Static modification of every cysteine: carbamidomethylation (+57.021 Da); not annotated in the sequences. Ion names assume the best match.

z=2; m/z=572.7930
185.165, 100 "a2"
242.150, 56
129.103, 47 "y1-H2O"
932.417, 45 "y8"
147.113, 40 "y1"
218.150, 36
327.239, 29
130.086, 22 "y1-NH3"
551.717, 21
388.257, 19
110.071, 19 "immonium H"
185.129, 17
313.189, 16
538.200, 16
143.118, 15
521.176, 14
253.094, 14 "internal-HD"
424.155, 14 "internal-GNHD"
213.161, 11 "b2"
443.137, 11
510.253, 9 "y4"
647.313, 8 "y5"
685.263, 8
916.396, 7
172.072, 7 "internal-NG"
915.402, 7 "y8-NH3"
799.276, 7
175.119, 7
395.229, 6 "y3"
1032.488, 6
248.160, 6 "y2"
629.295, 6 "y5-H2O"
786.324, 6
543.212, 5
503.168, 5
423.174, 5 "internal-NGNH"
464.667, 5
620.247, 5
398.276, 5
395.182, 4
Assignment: IVNGNHDFTK (0.99)
Mods: none
Precursor mass error: +3.6 ppm
Intensity explained: 53%
Backbone bonds with an ion: 6 of 9
Residues the ladder does not order: I1-V2, N3-N5

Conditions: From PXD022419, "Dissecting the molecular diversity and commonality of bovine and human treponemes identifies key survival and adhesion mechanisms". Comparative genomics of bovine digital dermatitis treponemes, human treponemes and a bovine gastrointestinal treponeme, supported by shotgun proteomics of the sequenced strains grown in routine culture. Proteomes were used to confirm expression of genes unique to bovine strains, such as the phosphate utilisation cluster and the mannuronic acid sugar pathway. Sample details: material: cell pellet. Digestion: trypsin. Spectra from Q Exactive.